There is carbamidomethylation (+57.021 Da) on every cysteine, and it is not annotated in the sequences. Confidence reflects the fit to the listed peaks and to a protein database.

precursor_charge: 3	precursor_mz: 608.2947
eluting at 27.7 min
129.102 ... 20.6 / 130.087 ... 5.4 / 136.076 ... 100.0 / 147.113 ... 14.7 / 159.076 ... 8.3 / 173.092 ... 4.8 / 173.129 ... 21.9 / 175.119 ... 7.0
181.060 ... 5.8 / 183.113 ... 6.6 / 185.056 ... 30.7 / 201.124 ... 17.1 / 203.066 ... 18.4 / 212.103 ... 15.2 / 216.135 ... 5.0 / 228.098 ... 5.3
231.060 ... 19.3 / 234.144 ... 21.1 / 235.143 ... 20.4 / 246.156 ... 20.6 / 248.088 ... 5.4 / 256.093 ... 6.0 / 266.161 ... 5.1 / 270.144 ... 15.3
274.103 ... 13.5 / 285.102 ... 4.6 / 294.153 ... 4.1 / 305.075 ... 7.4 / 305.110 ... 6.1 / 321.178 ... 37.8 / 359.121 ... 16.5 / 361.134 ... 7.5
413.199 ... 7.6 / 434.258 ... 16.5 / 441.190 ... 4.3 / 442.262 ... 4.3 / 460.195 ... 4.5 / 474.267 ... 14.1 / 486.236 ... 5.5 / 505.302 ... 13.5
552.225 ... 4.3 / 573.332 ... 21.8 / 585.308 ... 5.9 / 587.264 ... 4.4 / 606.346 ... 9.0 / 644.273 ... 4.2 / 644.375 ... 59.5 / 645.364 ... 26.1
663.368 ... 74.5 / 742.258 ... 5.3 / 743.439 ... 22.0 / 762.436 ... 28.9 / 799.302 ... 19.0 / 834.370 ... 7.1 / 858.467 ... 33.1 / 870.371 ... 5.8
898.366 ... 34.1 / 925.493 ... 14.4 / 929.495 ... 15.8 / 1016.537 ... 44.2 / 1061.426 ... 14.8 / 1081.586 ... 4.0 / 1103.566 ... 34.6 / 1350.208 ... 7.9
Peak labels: 147.113: y1 +K | 234.144: y2 +S | 321.178: y3 +S | 434.258: y4 +L | 505.302: y5 +A | 606.346: y6 +T | 663.368: y7 +G | 762.436: y8 +V | 925.493: y9 +Y | 1081.586: y11 +GV | 231.060: b2 +DD | 359.121: b3 +Q | 799.302: b7 | 898.366: b8 +V | 1061.426: b9 +Y | 129.102: y1-H2O | 130.087: y1-NH3 | 216.135: y2-H2O | 645.364: y7-H2O | 834.370: b8-CH4SO | 203.066: a2 | 870.371: a8 | 159.076: int GT | 173.092: int TA | 285.102: int M[Oxidation]H | 294.153: int HGV | 441.190: int VM[Oxidation]HG | 136.076: imm. Y
First choice: DDQVM[Oxidation]HGVYVGTALSSK (near certain, 99%)
Formula: C77H123N21O28S; Calculated mass: 1821.8567 Da; Mass error: +3.0 ppm; Matched intensity: 52%; Backbone bonds with an ion: 13 of 16; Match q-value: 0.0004; Source protein: Alanine--tRNA ligase (ALA1, A0A8S8ZG11); Residues: 1030-1046; Organism: Sordaria macrospora; Neutral mass: 1821.862 Da
Probable second peptide in the scan: ISSADVAVVEAR, charge 2, m/z 608.83; its peaks: 175.119: y1 | 201.124: b2 | 246.156: y2 | 474.267: y4 | 573.332: y5 | 644.375: y6 | 743.439: y7 | 858.467: y8 | 1016.537: y10 | 1103.566: y11

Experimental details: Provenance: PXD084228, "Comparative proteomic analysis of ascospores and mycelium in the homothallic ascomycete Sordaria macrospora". In terms of species, the sample is from Sordaria macrospora. Experimental condition: genotype: wild type; medium: SWG medium. Protease used: trypsin. Run on Q Exactive HF, fragmented with HCD.